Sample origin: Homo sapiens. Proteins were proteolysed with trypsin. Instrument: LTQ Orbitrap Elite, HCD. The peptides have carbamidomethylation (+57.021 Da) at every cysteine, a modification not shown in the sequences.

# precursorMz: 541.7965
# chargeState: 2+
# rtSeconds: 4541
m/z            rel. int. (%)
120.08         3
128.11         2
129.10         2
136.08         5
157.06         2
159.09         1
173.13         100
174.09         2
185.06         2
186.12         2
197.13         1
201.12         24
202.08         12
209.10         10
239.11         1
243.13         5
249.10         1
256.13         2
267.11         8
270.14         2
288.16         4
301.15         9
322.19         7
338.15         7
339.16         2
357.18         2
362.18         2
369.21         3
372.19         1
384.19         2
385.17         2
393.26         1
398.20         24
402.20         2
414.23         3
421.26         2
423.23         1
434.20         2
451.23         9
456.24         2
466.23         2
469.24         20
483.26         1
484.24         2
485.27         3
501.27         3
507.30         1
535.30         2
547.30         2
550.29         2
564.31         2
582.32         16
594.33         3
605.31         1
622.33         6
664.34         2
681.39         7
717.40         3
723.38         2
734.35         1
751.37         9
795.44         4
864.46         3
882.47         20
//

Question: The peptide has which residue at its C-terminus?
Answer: Leucine or isoleucine, L/I.

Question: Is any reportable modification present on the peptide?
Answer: Modifications to report: none.

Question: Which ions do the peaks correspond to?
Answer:
m/z 398.20: y3
m/z 469.24: y4
m/z 582.32: y5
m/z 681.39: y6
m/z 795.44: y7
m/z 882.47: y8
m/z 201.12: b2
m/z 288.16: b3
m/z 402.20: b4
m/z 501.27: b5
m/z 243.13: y2-H2O
m/z 451.23: y4-H2O
m/z 564.31: y5-H2O
m/z 864.46: y8-H2O
m/z 270.14: b3-H2O
m/z 384.19: b4-H2O
m/z 385.17: b4-NH3
m/z 483.26: b5-H2O
m/z 484.24: b5-NH3
m/z 173.13: a2
m/z 174.09: int(SN-CO)
m/z 202.08: int(SN)
m/z 209.10: int(AH)
m/z 239.11: int(HE-CO)
m/z 249.10: int(HE-H2O)
m/z 267.11: int(HE)
m/z 301.15: int(SNV)
m/z 322.19: int(IAH)
m/z 338.15: int(AHE)
m/z 414.23: int(LSNV)
m/z 421.26: int(VIAH)

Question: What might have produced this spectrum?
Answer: SLSNVIAHEI (prob. 99%)

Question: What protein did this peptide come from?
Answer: Leukotriene A-4 hydrolase (LTA4H, P09960), residues 289 to 298.